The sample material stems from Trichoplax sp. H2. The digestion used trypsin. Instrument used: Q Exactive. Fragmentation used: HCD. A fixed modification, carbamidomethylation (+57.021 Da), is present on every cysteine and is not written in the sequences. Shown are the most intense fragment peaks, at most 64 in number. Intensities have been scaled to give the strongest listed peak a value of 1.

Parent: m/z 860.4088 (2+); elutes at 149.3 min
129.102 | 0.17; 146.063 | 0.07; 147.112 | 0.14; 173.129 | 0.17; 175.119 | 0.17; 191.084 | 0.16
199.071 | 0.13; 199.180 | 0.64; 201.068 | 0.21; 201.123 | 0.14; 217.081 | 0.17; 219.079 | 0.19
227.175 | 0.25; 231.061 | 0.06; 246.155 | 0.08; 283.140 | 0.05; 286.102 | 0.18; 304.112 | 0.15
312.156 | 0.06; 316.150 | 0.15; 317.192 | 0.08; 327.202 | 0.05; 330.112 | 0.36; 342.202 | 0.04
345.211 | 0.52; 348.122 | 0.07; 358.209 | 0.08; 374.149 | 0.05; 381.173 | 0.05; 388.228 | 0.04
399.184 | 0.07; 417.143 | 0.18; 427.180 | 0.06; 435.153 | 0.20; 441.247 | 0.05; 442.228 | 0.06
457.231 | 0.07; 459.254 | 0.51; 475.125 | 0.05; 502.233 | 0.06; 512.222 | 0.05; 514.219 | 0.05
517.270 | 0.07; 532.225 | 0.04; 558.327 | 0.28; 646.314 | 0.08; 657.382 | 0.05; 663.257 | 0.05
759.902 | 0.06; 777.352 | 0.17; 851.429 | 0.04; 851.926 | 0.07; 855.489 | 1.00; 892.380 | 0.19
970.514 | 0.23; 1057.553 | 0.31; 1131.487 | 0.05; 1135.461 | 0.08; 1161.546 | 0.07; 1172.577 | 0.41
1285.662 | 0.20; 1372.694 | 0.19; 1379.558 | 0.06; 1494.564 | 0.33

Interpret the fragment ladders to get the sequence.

The precursor is at m/z 860.4088, its charge is 2+, and its neutral mass is 1718.803 Da.

y ions read from the C-terminal end; the starting point is water plus a proton (19.018):
y1 147.112: +128.094 = K
y3 345.211: +198.099 = possibly P + T (order not shown)
y4 459.254: +114.043 = N
y5 558.327: +99.073 = V
y6 657.382: +99.055 = V
y8 855.489: +198.107 = possibly P + T (order not shown)
y9 970.514: +115.025 = D
y10 1057.553: +87.039 = S
y11 1172.577: +115.024 = D
y12 1285.662: +113.085 = L/I
y13 1372.694: +87.032 = S
The whole peptide (MH+) lies 347.12 above the last y ion, matching a gap, left open

b ladder, read from the N-terminal end, beginning with a proton (1.007):
b2 219.079: +218.072 = possibly A + M(+15.99), or M + S (order not shown)
b3 348.122: +129.043 = E
b4 435.153: +87.031 = S
b6 663.257: +228.104 = possibly D + L/I, or E + V, or M + P, or N + N (order not shown)

So far the sequence reads (218.072 Da)ESLDSD(198.107 Da)VVN(198.099 Da)K, with masses in place of the unread parts. Mass does not tell L from I, so L stands for either.

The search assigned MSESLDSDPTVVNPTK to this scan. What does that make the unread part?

218.072: MS, 218.073 by calculation
198.107: PT, 198.100 by calculation
198.099: PT, 198.100 by calculation
Total: 1718.803 Da calculated, 1718.803 Da from the precursor.

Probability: 0.99
Ions assigned: 855.489 = y8, 345.211 = y3, 459.254 = y4, 1172.577 = y11, 330.112 = b3-H2O, 1057.553 = y10, 558.327 = y5, 970.514 = y9, 201.068 = b2-H2O, 1285.662 = y12, 435.153 = b4, 1372.694 = y13, 219.079 = b2, 417.143 = b4-H2O, 286.102 = int SES-H2O, 173.129 = int SL-CO, 217.081 = int SE, 129.102 = y1-H2O, 191.084 = a2, 304.112 = int SES, 316.150 = int SLD, 147.112 = y1, 201.123 = int SL, 199.071 = int SE-H2O, 348.122 = b3, 442.228 = y4-NH3, 441.247 = y4-H2O, 657.382 = y6, 327.202 = y3-H2O, 663.257 = b6